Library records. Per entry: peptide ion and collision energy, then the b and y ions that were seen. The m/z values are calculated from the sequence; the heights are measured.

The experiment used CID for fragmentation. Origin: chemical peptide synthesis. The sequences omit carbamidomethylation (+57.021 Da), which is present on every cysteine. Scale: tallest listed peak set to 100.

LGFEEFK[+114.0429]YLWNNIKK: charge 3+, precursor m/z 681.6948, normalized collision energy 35
275.208/2 = y2
308.692/1 = y5(2+)
318.181/4 = b3
388.292/2 = y3
401.732/8 = y6(2+)
447.224/7 = b4
458.274/6 = y7(2+)
483.240/2 = b7(2+)
502.335/8 = y4
539.806/9 = y8(2+)
564.772/6 = b8(2+)
576.266/7 = b5
616.378/20 = y5
621.314/9 = b9(2+)
660.875/19 = y9(2+)
714.353/4 = b10(2+)
723.335/6 = b6
734.409/33 = y10(2+)
771.375/4 = b11(2+)
798.930/68 = y11(2+)
802.457/34 = y6
828.396/5 = b12(2+)
863.452/56 = y12(2+)
884.938/8 = b13(2+)
915.541/12 = y7
936.986/100 = y13(2+)
965.473/84 = b7
1078.604/6 = y8
1128.536/5 = b8
1241.620/4 = b9

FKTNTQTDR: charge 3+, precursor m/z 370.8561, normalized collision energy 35
175.119/10 = y1
196.100/3 = y3(2+)
260.130/6 = y4(2+)
276.171/13 = b2
290.146/13 = y2
296.658/23 = b5(2+)
310.654/16 = y5(2+)
360.687/48 = b6(2+)
391.194/100 = y3
411.211/3 = b7(2+)
418.199/16 = y7(2+)
468.725/6 = b8(2+)
482.246/19 = y8(2+)
491.261/19 = b4
519.252/23 = y4
592.309/6 = b5

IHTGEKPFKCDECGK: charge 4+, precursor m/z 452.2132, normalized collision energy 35
251.150/18 = b2
352.198/2 = b3
364.165/4 = y3
380.832/40 = y9(3+)
384.636/5 = y6(2+)
400.206/1 = b10(3+)
409.219/1 = b4
423.530/2 = y10(3+)
438.548/5 = b11(3+)
485.552/5 = y12(3+)
493.208/5 = y4
519.790/100 = b9(2+)
522.218/4 = y8(2+)
534.906/2 = b13(3+)
538.262/6 = b5
553.913/4 = b14(3+)
564.920/14 = y14(3+)
570.744/57 = y9(2+)
608.234/3 = y5
634.792/2 = y10(2+)
666.357/3 = b6
727.824/2 = y12(2+)
768.265/3 = y6

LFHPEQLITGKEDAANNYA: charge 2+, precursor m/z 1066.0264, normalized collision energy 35
398.219/36 = b3
481.204/2 = y4
552.241/2 = y5
623.278/4 = y6
624.314/7 = b5
632.856/2 = b11(2+)
690.344/2 = y13(2+)
738.305/3 = y7
752.373/18 = b6
754.891/4 = b13(2+)
790.409/4 = b14(2+)
818.894/4 = y15(2+)
825.928/13 = b15(2+)
865.457/37 = b7
867.348/17 = y8
882.949/16 = b16(2+)
935.950/66 = y17(2+)
939.971/49 = b17(2+)
978.541/68 = b8
995.443/13 = y9
1009.484/6 = y18(2+)
1021.503/100 = b18(2+)
1052.464/16 = y10
1079.588/16 = b9
1136.610/18 = b10
1153.512/38 = y11
1264.705/13 = b11
1266.596/20 = y12
1379.680/7 = y13
1393.747/5 = b12
1507.739/6 = y14
1508.774/27 = b13
1579.812/11 = b14
1636.781/4 = y15
1650.849/13 = b15
1733.834/45 = y16
1764.891/2 = b16

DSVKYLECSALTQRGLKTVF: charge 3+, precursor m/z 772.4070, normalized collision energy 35
265.155/3 = y2
302.135/2 = b3
366.202/1 = y3
410.756/1 = y7(2+)
418.213/2 = b7(2+)
430.230/4 = b4
474.785/3 = y8(2+)
494.297/7 = y4
498.229/4 = b8(2+)
525.309/5 = y9(2+)
541.745/4 = b9(2+)
577.263/5 = b10(2+)
581.851/5 = y10(2+)
593.293/10 = b5
607.381/26 = y5
617.369/3 = y11(2+)
633.805/11 = b11(2+)
660.885/7 = y12(2+)
664.403/31 = y6
684.329/42 = b12(2+)
706.377/20 = b6
740.901/39 = y13(2+)
748.359/10 = b13(2+)
805.422/19 = y14(2+)
820.504/4 = y7
826.409/17 = b14(2+)
835.420/10 = b7
854.920/9 = b15(2+)
861.964/34 = y15(2+)
911.462/56 = b16(2+)
943.496/100 = y16(2+)
948.562/6 = y8
975.509/76 = b17(2+)
995.450/5 = b8
1007.543/29 = y17(2+)
1026.033/6 = b18(2+)
1049.610/11 = y9
1057.077/5 = y18(2+)
1075.567/10 = b19(2+)
1082.482/8 = b9
1100.593/1 = y19(2+)
1153.519/9 = b10
1162.694/5 = y10
1233.731/2 = y11
1266.604/4 = b11

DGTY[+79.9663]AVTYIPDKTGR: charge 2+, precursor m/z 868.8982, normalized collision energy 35
333.188/2 = y3
461.283/14 = y4
517.133/2 = b4
525.783/1 = y9(2+)
575.317/1 = y10(2+)
576.310/2 = y5
588.170/5 = b5
610.835/1 = y11(2+)
673.363/100 = y6
687.239/5 = b6
732.350/2 = y12(2+)
753.332/2 = b13(2+)
782.874/3 = y13(2+)
786.447/32 = y7
788.286/5 = b7
811.385/41 = y14(2+)
949.510/21 = y8
951.350/8 = b8
1050.558/35 = y9
1064.434/18 = b9
1149.626/9 = y10
1220.663/4 = y11
1276.513/2 = b11

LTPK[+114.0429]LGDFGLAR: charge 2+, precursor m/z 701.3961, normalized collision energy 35
563.330/4 = y5
594.330/100 = y10(2+)
644.854/2 = y11(2+)
667.414/2 = b5
678.357/1 = y6
735.378/4 = y7
839.462/1 = b7
848.462/3 = y8
1187.653/2 = y10

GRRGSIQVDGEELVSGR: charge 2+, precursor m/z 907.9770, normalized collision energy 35
485.265/6 = b9(2+)
531.325/8 = y5
660.367/16 = y6
748.894/2 = b14(2+)
792.410/10 = b15(2+)
801.416/8 = y15(2+)
820.921/71 = b16(2+)
846.432/100 = y8
854.495/6 = b8
969.522/67 = b9
1026.544/2 = b10
1155.587/6 = b11
1284.629/4 = b12
1445.723/8 = y14
1640.835/2 = b16